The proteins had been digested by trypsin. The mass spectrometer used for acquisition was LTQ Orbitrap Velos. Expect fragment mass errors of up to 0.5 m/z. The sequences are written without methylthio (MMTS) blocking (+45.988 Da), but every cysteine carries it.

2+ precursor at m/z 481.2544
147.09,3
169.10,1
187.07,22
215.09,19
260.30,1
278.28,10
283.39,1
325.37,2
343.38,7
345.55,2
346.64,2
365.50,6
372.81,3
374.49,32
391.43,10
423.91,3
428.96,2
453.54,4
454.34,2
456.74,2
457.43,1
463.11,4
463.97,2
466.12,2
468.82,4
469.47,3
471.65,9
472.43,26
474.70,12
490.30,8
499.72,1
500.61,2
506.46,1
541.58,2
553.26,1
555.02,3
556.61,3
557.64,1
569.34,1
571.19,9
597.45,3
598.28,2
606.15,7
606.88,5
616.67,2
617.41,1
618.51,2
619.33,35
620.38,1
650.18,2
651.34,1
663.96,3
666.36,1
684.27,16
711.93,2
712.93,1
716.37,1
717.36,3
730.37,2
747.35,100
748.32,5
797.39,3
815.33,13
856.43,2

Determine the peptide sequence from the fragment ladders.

From precursor m/z 481.2544 and charge 2+, the neutral mass comes to 960.494 Da.

The y ions, taken from the C-terminus, build up from water plus a proton (19.018):
y1 147.09: +128.07 = K/Q
y2 278.28: +131.19 = M
y3 391.43: +113.15 = L/I
y4 490.30: +98.87 = V
y5 619.33: +129.03 = E
y6 747.35: +128.02 = K/Q
Spacing between the final y ion and MH+: 214.15 = maybe D + V, or L/I + T; order not shown

b-ion series, N-terminus onward, starting at 1.007 (a proton):
b2 215.09: +214.08 = maybe D + V, or L/I + T; order not shown
b? 571.19: +356.10 = residues not identified by this step
b? 684.27: +113.08 = L/I
b? 815.33: +131.06 = M
Delta mass, final b ion to full peptide (MH+ minus water): 128.16 = K/Q

That gives [214.08](K/Q)EVLM(K/Q); these steps do not settle the rest. Any L could be I.

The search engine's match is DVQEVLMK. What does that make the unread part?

DV weighs 214.095, for the gap of 214.08.
Whole peptide: calculated 960.495 Da, measured 960.494.

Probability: 99%
Interpreted peaks: 747.35: y6, 619.33: y5, 374.49: y6^2, 472.43: precursor-H2O^2, 187.07: a2, 215.09: b2, 684.27: b6, 815.33: b7, 278.28: y2, 391.43: y3, 571.19: b5, 490.30: y4, 748.32: y6+i, 797.39: b7-H2O, 423.91: y7^2, 147.09: y1, 620.38: y5+i